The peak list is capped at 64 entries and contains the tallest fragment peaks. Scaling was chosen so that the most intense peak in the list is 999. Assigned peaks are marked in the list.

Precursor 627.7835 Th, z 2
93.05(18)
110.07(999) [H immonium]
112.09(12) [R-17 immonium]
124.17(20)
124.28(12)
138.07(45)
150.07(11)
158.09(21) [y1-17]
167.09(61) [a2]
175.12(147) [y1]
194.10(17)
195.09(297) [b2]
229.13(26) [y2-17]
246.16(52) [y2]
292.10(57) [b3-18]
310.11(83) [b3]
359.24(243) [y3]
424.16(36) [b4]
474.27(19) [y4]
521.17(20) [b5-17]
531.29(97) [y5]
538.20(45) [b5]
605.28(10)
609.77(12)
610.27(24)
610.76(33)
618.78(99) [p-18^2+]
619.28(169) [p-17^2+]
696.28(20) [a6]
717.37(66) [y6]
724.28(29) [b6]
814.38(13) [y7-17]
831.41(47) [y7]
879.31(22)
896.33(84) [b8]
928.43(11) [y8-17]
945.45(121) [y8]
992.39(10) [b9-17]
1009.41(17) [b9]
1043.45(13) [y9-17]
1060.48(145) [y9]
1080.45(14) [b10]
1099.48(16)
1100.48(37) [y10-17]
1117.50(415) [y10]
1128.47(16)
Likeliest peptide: HGDNNWGDIAR
Conf.: 99%
Competing matches: n/a
Chemical formula: C52H75N19O18 | Calculated mass: 1253.5537 Da | Error: -1.0 ppm | Cleavages seen: 10 of 10 | Protein: L-aspartate-binding protein / L-glutamate-binding protein / L-glutamine-binding protein / L-asparagine-binding protein (Pden_0793, A1B061) | Species: Paracoccus denitrificans | Precursor neutral mass: 1253.552 Da | Order not shown by the fragments: none

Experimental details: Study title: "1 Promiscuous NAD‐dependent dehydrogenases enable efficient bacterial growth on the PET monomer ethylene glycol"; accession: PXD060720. The sample was prepared from Paracoccus denitrificans SD1. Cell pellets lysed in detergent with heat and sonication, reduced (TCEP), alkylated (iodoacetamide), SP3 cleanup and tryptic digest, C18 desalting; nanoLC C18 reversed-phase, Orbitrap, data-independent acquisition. Sample conditions: material: cells. Proteolytic enzyme: trypsin. The peptide ions were fragmented by HCD; the mass spectrometer was Orbitrap Exploris 480.